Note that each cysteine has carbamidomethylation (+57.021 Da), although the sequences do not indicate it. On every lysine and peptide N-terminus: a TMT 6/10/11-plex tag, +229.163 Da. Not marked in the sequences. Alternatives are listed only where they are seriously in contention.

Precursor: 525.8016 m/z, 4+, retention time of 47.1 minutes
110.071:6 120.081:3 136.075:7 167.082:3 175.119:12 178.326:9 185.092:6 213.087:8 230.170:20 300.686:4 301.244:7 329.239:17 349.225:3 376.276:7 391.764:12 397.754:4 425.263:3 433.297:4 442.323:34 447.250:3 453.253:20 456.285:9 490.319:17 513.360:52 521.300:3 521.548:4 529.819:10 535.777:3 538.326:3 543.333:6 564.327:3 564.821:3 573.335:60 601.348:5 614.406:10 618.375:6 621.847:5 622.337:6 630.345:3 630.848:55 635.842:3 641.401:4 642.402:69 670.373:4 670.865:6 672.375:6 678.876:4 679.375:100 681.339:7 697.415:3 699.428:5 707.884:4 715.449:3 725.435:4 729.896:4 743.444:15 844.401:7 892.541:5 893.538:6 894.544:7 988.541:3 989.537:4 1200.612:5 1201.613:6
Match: VLAETPDSFEKHIR [high]
Mods: only the fixed ones
Calculated monoisotopic mass: 2099.1781 Da
Share of listed intensity explained: 78%
Cleavages seen: 12 of 13
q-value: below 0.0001
From protein: Nuclear pore complex protein Nup88 (NUP88, Q99567)
Position in protein: 521-534
Stretches of unproven order: H12-I13
Marked peaks: [(110.071, "H immonium"), (120.081, "F immonium"), (175.119, "y1"), (185.092, "internal-PD-CO"), (213.087, "internal-PD"), (230.170, "whole tag"), (301.244, "a1"), (329.239, "b1"), (391.764, "y4++"), (425.263, "y3"), (442.323, "b2"), (453.253, "y9+++"), (456.285, "y5++"), (513.360, "b3"), (521.300, "parent-H2O++++"), (521.548, "parent-NH3++++"), (529.819, "y6++"), (564.327, "y7-H2O++"), (564.821, "y7-NH3++"), (573.335, "y7++"), (614.406, "a4"), (621.847, "y8-H2O++"), (622.337, "y8-NH3++"), (630.848, "y8++"), (642.402, "b4"), (670.373, "y9-H2O++"), (670.865, "y9-NH3++"), (679.375, "y9++"), (725.435, "b5-H2O"), (729.896, "y10++"), (743.444, "b5"), (894.544, "y5-NH3")]

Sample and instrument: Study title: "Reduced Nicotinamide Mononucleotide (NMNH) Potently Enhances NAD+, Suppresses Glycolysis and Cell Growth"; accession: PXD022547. Sample origin: Homo sapiens. Sample details: material: cultured cells. Cleaved with trypsin. How were the spectra acquired? On Orbitrap Fusion Lumos, using HCD.